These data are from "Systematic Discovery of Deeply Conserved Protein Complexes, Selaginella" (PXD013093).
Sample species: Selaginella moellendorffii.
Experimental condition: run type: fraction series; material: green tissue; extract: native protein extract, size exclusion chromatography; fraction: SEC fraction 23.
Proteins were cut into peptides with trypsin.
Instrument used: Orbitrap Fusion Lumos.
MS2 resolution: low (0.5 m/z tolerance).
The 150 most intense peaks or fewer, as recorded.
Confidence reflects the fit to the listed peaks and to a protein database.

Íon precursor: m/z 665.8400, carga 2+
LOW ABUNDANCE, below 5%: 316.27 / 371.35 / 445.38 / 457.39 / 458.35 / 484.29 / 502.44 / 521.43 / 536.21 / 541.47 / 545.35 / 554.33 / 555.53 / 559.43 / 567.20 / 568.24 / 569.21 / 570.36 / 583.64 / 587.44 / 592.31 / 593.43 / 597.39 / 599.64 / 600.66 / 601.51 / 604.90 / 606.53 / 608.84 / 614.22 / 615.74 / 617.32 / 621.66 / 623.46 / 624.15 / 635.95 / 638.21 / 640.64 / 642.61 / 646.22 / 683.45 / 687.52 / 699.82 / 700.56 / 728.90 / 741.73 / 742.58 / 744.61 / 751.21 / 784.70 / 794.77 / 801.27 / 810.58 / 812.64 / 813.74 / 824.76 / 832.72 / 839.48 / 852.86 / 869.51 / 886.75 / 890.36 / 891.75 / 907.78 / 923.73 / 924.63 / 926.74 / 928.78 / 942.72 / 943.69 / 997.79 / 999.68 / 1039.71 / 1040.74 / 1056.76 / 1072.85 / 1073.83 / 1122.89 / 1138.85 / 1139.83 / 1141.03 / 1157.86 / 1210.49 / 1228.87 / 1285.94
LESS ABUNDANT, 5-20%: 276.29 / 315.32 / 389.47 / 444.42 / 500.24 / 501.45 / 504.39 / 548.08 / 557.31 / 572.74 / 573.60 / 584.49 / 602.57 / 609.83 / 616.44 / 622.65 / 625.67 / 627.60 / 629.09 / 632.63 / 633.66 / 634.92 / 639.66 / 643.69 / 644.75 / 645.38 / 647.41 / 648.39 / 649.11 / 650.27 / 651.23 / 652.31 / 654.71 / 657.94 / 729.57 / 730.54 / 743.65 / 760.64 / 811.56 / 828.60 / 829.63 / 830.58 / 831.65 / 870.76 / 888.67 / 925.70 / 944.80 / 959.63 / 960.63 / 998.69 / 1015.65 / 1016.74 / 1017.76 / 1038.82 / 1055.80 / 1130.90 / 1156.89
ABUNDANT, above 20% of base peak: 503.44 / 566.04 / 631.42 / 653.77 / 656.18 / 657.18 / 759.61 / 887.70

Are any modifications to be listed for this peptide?
No, none to report.

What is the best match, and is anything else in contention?
LSNEQQQNLTR, probability 0.99

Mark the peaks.
| m/z | ion |
|---|---|
| 276.29 | y2+ |
| 315.32 | b3+ |
| 389.47 | y3+ |
| 444.42 | b4+ |
| 503.44 | y4+ |
| 504.39 | y4+ iso1 |
| 566.04 | y9++ |
| 631.42 | y5+ |
| 657.18 | precursor-H2O++ |
| 683.45 | b6-NH3+ |
| 700.56 | b6+ |
| 759.61 | y6+ |
| 760.64 | y6+ iso1 |
| 810.58 | b7-H2O+ |
| 811.56 | b7-NH3+ |
| 812.64 | b7-NH3+ iso1 |
| 828.60 | b7+ |
| 829.63 | b7+ iso1 |
| 887.70 | y7+ |
| 888.67 | y7+ iso1 |
| 924.63 | b8-H2O+ |
| 998.69 | y8-H2O+ |
| 1016.74 | y8+ |
| 1017.76 | y8+ iso1 |
| 1055.80 | b9+ |
| 1056.76 | b9+ iso1 |

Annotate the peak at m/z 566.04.
Peak m/z 566.04 -> y9++: the last 9 residues (NEQQQNLTR), charge 2+.

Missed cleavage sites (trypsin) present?
The peptide contains none.

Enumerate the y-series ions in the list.
y2, y3, y4, y5, y6, y7, y8 and y9.

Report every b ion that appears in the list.
b3, b4, b6, b7 and b9.